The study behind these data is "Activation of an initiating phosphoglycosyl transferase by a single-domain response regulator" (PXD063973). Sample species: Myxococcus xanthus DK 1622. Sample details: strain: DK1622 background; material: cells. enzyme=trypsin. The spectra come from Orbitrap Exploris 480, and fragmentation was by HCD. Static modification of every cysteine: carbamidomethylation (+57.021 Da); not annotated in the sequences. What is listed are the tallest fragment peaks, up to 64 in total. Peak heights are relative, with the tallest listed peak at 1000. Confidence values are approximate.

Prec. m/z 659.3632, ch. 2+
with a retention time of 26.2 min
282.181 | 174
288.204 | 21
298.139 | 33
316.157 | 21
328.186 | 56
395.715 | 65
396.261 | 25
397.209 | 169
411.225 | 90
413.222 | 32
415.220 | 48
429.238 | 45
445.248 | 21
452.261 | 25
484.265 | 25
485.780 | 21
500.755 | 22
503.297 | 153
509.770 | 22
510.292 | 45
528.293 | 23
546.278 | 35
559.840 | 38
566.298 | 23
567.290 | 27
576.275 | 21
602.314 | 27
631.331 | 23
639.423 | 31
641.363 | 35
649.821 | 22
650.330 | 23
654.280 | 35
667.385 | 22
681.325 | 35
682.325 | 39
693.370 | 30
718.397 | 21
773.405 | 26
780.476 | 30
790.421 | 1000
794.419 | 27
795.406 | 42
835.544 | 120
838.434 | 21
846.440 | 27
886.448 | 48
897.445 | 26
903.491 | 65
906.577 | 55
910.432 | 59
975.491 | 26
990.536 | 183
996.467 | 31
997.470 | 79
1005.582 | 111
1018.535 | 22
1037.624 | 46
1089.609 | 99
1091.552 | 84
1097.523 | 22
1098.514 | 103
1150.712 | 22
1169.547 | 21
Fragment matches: y6 at 693.370; y7 +P at 790.421; y7^2 at 395.715; y8^2 +I at 452.261; y9 +S at 990.536; y10 +V at 1089.609; b3 +VEV at 328.186; b4 +S at 415.220; y7-17 at 773.405; b4-18 at 397.209; b5-18 at 510.292; int(EVSI) at 429.238
Best candidate: VEVSIPGQYLGR - probable, 90%
Theoretical neutral mass: 1316.7089 Da
Precursor mass error: +2.3 ppm
Share of listed intensity explained: 45%
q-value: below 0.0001
Measured neutral mass: 1316.712 Da
Stretches of unproven order: V1-E2, G7-R12
Probably co-isolated: AELPQLEHIIR (2+, m/z 659.88): y2 at 288.204; b4 at 411.225; y5 at 667.385; y6 at 780.476; y8 at 1005.582